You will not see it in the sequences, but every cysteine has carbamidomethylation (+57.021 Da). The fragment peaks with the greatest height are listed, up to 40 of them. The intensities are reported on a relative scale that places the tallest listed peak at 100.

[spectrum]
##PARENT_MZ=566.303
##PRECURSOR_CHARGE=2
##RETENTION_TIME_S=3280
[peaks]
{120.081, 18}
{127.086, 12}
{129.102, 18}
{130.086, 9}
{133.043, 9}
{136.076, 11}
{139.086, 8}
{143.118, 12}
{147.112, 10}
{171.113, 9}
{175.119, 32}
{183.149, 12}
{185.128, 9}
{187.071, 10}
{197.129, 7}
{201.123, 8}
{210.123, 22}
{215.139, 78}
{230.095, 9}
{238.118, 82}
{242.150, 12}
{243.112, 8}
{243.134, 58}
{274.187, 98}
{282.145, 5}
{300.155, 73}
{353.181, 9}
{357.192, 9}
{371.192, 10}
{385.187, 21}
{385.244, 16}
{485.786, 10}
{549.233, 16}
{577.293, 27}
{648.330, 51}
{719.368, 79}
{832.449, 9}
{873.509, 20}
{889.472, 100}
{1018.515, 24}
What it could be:
  IEGLAASTDVR 99%
Mods: none; Matched intensity: 67%; Cleavages seen: 8 of 10; Precursor neutral mass: 1130.591 Da; Residues whose order the peaks leave open: S7-D9
Fragment matches:
m/z 143.12: internal GL-CO
m/z 171.11: internal GL
m/z 175.12: y1
m/z 185.13: internal LA
m/z 187.07: internal EG
m/z 215.14: a2
m/z 242.15: internal GLA
m/z 243.13: b2
m/z 274.19: y2
m/z 282.15: b3-H2O
m/z 300.16: b3
m/z 371.19: internal EGLA
m/z 577.29: y5
m/z 648.33: y6
m/z 719.37: y7
m/z 832.45: y8
m/z 889.47: y9
m/z 1018.52: y10

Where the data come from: Proteins were proteolysed with trypsin. Instrument: Q Exactive HF.